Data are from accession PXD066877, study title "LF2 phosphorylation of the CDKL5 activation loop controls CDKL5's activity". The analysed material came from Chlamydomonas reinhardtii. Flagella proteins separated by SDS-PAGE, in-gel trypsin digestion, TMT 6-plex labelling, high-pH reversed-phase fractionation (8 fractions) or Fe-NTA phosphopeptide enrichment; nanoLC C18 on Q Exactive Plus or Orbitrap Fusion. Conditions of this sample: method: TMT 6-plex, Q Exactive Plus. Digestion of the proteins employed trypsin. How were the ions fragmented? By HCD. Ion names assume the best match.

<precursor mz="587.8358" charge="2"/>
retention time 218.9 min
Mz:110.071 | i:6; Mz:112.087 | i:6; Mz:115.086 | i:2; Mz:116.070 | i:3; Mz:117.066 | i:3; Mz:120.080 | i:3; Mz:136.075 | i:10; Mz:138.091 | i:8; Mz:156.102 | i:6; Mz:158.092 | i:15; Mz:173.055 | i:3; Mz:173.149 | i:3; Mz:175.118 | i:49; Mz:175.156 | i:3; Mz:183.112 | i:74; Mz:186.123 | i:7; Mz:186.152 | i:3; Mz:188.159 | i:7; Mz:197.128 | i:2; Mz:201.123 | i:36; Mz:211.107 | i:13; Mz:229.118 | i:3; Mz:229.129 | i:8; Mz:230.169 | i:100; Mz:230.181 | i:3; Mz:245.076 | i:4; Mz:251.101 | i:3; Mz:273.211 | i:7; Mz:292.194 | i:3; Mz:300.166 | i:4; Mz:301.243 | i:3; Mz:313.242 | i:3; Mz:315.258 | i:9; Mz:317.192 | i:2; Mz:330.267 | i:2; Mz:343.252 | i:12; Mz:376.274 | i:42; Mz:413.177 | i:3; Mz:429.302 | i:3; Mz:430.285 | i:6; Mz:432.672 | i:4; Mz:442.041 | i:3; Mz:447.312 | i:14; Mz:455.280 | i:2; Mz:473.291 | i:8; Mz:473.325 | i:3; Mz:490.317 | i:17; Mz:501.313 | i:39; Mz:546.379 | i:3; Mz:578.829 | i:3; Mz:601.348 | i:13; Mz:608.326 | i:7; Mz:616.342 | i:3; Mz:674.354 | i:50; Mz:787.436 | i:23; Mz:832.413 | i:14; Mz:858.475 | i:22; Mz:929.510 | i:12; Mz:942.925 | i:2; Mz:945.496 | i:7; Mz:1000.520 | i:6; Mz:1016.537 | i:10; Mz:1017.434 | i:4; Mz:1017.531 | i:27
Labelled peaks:
m/z 175.118: y1 +R
m/z 317.192: y3 +AA
m/z 501.313: y5 +LA
m/z 616.342: y6 +D
m/z 832.413: y8 +SE
m/z 343.252: b1 +(+229.16)-L
m/z 430.285: b2 +S
m/z 674.354: b4 +ED
m/z 787.436: b5 +L
m/z 858.475: b6 +A
m/z 929.510: b7 +A
m/z 158.092: y1-17
m/z 229.129: y2-17
m/z 300.166: y3-17
m/z 315.258: a1
m/z 578.829: precursor-18^2+
m/z 112.087: immonium R-17
m/z 230.169: tag ion
Peptide: (+229.16)-LSEDLAAAR
Probability correct: 99%
Mods: a TMT 6/10/11-plex tag on the N-terminus
Error: +1.2 ppm
Intensity explained: 49%
Protein: Uncharacterized protein (CHLRE_18g749797v5, A0A2K3CNK3)
Residues: 1425-1433
Residues whose order the peaks leave open: none